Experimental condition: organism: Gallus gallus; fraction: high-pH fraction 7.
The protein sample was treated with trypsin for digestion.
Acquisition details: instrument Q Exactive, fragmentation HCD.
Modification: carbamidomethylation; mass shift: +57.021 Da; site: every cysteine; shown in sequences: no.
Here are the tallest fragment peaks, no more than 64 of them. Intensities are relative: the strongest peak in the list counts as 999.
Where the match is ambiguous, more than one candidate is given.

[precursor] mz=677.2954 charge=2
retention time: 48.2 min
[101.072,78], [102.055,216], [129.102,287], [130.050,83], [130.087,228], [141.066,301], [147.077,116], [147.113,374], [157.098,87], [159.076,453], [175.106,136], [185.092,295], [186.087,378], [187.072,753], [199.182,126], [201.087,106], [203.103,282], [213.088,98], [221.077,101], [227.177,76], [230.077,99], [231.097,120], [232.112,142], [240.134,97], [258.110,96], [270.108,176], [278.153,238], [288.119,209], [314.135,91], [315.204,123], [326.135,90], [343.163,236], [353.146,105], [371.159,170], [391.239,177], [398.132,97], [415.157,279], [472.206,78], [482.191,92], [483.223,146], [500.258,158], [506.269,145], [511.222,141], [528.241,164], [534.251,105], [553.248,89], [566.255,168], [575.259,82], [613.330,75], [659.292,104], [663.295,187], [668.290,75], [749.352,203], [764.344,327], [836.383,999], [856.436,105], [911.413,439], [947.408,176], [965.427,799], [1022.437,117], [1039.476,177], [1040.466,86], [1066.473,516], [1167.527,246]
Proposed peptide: GETTESNEDLMK (prob. 0.99)
Calculated mass: 1352.5766 Da
Share of listed intensity explained: 57%
Bond coverage: 9 of 11
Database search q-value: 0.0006
Source protein: Golgi associated, gamma adaptin ear containing, ARF binding protein 1 (GGA1, A0A8V0YUE2)
Species: Gallus gallus
Neutral mass: 1352.576 Da
Order not shown by the fragments: G1-E2, N7-E8
Ions assigned:
[101.072,78] "?", [102.055,216] "immonium E", [129.102,287] "y1-H2O", [130.050,83] "?", [130.087,228] "y1-NH3", [141.066,301] "?", [147.077,116] "?", [147.113,374] "y1", [157.098,87] "?", [159.076,453] "a2", [175.106,136] "int(TT-CO)", [185.092,295] "int(TT-H2O)", [186.087,378] "?", [187.072,753] "b2", [199.182,126] "?", [201.087,106] "?", [203.103,282] "int(TT)", [213.088,98] "int(ET-H2O)", [221.077,101] "?", [227.177,76] "?", [230.077,99] "?", [231.097,120] "int(ET)", [232.112,142] "?", [240.134,97] "?", [258.110,96] "?", [270.108,176] "b3-H2O", [278.153,238] "y2", [288.119,209] "b3", [314.135,91] "?", [315.204,123] "?", [326.135,90] "?", [343.163,236] "?", [353.146,105] "?", [371.159,170] "b4-H2O", [391.239,177] "y3", [398.132,97] "?", [415.157,279] "?", [472.206,78] "int(NEDL)", [482.191,92] "?", [483.223,146] "?", [500.258,158] "?", [506.269,145] "y4", [511.222,141] "?", [528.241,164] "?", [534.251,105] "?", [553.248,89] "?", [566.255,168] "?", [575.259,82] "y10-H2O 2+", [613.330,75] "?", [659.292,104] "?", [663.295,187] "?", [668.290,75] "parent-H2O 2+", [749.352,203] "y6", [764.344,327] "?", [836.383,999] "y7", [856.436,105] "?", [911.413,439] "?", [947.408,176] "y8-H2O", [965.427,799] "y8", [1022.437,117] "?", [1039.476,177] "?", [1040.466,86] "?", [1066.473,516] "y9", [1167.527,246] "y10"